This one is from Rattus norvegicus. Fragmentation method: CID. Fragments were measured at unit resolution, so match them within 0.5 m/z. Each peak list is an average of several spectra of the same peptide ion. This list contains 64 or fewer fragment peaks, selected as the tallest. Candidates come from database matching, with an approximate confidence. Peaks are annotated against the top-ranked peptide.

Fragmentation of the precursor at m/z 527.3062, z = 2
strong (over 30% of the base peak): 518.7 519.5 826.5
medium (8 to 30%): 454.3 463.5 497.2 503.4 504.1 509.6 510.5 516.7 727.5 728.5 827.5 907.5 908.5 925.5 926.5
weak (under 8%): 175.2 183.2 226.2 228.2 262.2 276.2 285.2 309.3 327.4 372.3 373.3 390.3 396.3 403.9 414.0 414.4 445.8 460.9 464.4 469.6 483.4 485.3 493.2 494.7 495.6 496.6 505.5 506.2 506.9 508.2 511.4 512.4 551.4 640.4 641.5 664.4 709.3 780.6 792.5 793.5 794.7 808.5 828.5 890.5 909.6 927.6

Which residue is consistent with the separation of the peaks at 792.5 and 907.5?
The spacing of 115.0 matches aspartate (D), whose residue mass is 115.0.

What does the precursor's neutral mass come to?
1052.598 Da, the result of (m/z minus 1.00728) times 2.

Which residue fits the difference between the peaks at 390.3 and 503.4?
Gap 113.1: leucine or isoleucine (L/I), residue mass 113.1.

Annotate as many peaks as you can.
228.2 (b2), 262.2 (y2), 309.3 (b3-H2O), 327.4 (b3), 372.3 (y3-H2O), 390.3 (y3), 396.3 (b4-H2O), 414.4 (b4), 454.3 (b8^2+ or y8-H2O^2+), 463.5 (y8^2+), 485.3 (y4-H2O), 503.4 (y4), 518.7 (precursor-H2O^2+), 551.4 (b5), 640.4 (y5), 641.5 (y5 iso1), 664.4 (b6), 727.5 (y6), 728.5 (y6 iso1), 792.5 (b7), 808.5 (y7-H2O), 826.5 (y7), 827.5 (y7 iso1), 890.5 (b8-NH3), 907.5 (b8), 925.5 (y8), 926.5 (y8 iso1)

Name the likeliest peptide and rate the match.
KVVSHLQDK
Match confidence: 0.99
Next best: none

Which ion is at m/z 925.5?
The peak at m/z 925.5 is assigned to y8, which represents the last 8 residues (VVSHLQDK), charge 1+.

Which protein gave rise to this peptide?
Retinol dehydrogenase 7 (Rdh7, P55006), residues 22 to 30; the same sequence is also encoded elsewhere (other genes: 1).